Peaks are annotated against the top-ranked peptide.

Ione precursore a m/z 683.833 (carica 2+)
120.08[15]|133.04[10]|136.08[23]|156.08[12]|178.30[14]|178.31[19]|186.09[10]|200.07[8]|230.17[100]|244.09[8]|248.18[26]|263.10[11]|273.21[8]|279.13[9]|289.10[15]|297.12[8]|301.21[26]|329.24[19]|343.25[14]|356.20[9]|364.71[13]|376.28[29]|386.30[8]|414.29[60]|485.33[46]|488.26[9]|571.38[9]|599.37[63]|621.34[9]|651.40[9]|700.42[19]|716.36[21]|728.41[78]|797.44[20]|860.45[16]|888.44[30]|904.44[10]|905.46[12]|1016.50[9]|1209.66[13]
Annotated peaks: b1 +[TMT6plex]-A at 301.21 | b2 +I at 414.29 | b3 +A at 485.33 | b4 +N at 599.37 | b5 +E at 728.41 | b6 +C[Carbamidomethyl] at 888.44 | b7 +Q at 1016.50 | y2-NH3 at 263.10 | a1 at 273.21 | a2 at 386.30 | a4 at 571.38 | a5 at 700.42 | a6 at 860.45 | AN internal at 186.09 | NE internal at 244.09 | C[Carbamidomethyl]Q internal at 289.10 | F immonium at 120.08 | C(cam) immonium at 133.04 | cleaved tag at 230.17
Matches: {"[TMT6plex]-AIANEC[Carbamidomethyl]QANF": "99%"}
Modifications: a TMT 6/10/11-plex tag on the N-terminus and carbamidomethylation on C6 | Monoisotopic mass: 1365.6550 Da | Matched intensity: 64% | Bonds covered: 7 of 9 | From protein: Transitional endoplasmic reticulum ATPase (Vcp, Q01853) | Protein positions: 530-539 | Order not shown by the fragments: A8-F10

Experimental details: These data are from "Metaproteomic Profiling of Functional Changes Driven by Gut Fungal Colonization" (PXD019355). Material from Mus musculus was analysed. Digestion of the proteins employed trypsin. The spectra come from Orbitrap Fusion Lumos, and fragmentation was by HCD.